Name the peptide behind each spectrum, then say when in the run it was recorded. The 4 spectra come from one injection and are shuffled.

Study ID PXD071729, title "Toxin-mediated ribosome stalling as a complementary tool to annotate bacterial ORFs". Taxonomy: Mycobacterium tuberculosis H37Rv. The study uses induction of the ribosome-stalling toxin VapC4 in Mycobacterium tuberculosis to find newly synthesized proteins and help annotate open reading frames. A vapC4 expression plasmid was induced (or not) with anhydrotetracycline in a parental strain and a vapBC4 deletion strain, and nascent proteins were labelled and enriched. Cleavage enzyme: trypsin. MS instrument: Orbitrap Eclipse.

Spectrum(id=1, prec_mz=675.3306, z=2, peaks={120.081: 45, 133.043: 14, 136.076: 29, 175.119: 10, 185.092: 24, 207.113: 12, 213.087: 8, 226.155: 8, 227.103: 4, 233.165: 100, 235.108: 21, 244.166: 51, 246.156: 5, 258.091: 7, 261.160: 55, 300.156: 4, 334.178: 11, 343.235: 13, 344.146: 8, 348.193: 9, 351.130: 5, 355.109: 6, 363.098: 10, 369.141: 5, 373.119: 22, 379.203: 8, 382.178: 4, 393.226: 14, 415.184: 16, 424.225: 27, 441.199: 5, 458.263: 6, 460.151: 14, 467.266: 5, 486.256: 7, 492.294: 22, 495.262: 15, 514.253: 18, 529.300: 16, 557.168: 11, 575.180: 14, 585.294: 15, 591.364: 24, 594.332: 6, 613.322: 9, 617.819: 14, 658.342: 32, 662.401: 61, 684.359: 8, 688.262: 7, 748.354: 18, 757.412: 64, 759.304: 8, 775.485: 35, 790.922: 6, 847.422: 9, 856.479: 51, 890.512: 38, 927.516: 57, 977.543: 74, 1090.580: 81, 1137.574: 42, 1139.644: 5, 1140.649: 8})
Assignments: y9 (977.543) | y6 (662.401) | imm(F) (120.081) | y10 (1137.574) | y8 (890.512) | y7 (775.485) | y5 (591.364) | a2 (185.092) | y4 (492.294) | b3 (373.119) | y3 (393.226) | b5 (575.180) | imm(C(cam)) (133.043) | b4 (460.151) | y11(2+) (617.819) | b5-H2O (557.168) | y1 (175.119) | int. C[+57.0215]SD (363.098) | b2 (213.087) | b7 (759.304) | b6 (688.262) | b3-H2O (355.109) | y2 (246.156) | int. DIA (300.156)
Call: DPC[+57.0215]SDIAVVFAR
ID confidence: 99%
Competing matches: none
Eluted at 91.7 min

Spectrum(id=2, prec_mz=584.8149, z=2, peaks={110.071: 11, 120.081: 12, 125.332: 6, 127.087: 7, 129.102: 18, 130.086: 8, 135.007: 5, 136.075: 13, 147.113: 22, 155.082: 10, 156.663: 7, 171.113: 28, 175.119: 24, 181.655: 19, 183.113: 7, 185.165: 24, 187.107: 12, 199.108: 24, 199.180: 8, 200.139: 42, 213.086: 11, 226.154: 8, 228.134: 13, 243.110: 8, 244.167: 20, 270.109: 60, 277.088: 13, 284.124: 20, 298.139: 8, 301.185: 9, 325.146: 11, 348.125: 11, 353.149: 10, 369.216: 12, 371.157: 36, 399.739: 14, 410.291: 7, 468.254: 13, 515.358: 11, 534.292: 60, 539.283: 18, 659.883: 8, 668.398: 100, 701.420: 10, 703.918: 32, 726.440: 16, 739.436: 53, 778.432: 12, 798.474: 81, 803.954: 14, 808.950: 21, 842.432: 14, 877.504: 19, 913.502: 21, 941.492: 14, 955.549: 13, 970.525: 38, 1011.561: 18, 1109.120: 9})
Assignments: y8 (798.474) | int. PGD (270.109) | y11(2+) (534.292) | y10 (970.525) | b4 (371.157) | a2 (171.113) | b2 (199.108) | y1 (147.113) | y9 (913.502) | int. DPA (284.124) | int. PADIAA (539.283) | y1-H2O (129.102) | y8(2+) (399.739) | a3 (228.134) | y5 (515.358) | y7 (701.420) | b4-H2O (353.149) | y1-NH3 (130.086)
Call: TPGDPADIAAIK
ID confidence: 99%
Competing matches: none
Eluted at 63.4 min

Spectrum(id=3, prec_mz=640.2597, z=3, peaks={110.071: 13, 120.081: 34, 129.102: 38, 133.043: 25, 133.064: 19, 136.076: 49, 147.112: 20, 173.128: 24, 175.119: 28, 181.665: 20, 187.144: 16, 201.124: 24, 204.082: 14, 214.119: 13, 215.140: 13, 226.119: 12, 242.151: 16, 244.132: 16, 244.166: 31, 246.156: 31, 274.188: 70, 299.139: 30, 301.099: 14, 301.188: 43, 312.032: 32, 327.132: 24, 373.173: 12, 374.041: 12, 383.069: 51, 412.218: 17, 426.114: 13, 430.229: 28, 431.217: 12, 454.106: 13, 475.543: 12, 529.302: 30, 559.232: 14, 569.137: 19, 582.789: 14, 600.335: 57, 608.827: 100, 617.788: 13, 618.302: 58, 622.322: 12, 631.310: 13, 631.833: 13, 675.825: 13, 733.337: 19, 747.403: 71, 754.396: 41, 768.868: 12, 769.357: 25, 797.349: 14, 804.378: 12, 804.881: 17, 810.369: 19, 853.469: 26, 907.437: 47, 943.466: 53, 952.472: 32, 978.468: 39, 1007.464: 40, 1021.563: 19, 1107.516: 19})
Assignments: y7 (747.403) | y11(2+) (618.302) | y6 (600.335) | b3 (383.069) | y8 (907.437) | y3 (301.188) | y9 (978.468) | y1-H2O (129.102) | imm(F) (120.081) | b2 (312.032) | y2 (244.166) | y5 (529.302) | y4 (430.229) | imm(C(cam)) (133.043) | y1 (147.112) | y13(2+) (733.337) | y10 (1107.516) | b5 (569.137) | y15(2+) iso1 (804.881) | y4-H2O (412.218) | y12(2+) (675.825) | a4 (426.114) | b4 (454.106) | y15(2+) (804.378) | int. DKE (373.173)
Call: C[+47.9847]C[+57.0215]AADDKEAC[+57.0215]FAVEGPK
ID confidence: 90%
Competing matches: none
Eluted at 58.7 min

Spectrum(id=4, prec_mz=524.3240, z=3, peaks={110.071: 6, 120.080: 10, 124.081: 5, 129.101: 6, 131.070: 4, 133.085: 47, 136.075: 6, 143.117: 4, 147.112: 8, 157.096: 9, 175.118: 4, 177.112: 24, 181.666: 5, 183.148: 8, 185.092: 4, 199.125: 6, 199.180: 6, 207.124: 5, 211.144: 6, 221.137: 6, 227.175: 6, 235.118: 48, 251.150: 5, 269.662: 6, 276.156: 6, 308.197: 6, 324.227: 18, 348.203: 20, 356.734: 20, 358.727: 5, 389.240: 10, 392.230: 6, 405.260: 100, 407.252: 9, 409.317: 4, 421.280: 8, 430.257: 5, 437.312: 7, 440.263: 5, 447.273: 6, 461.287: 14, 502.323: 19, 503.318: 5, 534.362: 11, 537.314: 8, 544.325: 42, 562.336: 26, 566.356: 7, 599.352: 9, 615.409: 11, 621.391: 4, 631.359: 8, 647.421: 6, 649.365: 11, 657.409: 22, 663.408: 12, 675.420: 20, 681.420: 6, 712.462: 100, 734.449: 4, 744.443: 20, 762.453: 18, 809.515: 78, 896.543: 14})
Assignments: y7(2+) (405.260) | y6 (712.462) | y7 (809.515) | b2 (235.118) | b5-H2O (544.325) | b5 (562.336) | b6-H2O (657.409) | y6(2+) (356.734) | b6 (675.420) | b7-H2O (744.443) | b3 (348.203) | y4 (502.323) | b7 (762.453) | int. PIL (324.227) | b4 (461.287) | y8 (896.543) | int. PPILLE (663.408) | y5 (615.409) | int. PPILL (534.362) | y3 (389.240) | int. SP-CO (157.096) | int. PPIL (421.280) | y1 (147.112) | int. PI-CO (183.148) | int. PILLE (566.356) | int. PILL (437.312) | y2 (276.156) | y1-H2O (129.101) | int. PI (211.144) | a6 (647.421) | int. IL-CO (199.180) | imm(H) (110.071) | int. IL (227.175) | int. PPI (308.197) | int. HI (251.150) | a2 (207.124) | b8(2+) (430.257) | y8-NH3(2+) (440.263) | int. SP (185.092)
Call: PHILTLSPPILLEK
ID confidence: 99%
Competing matches: none
Eluted at 99.5 min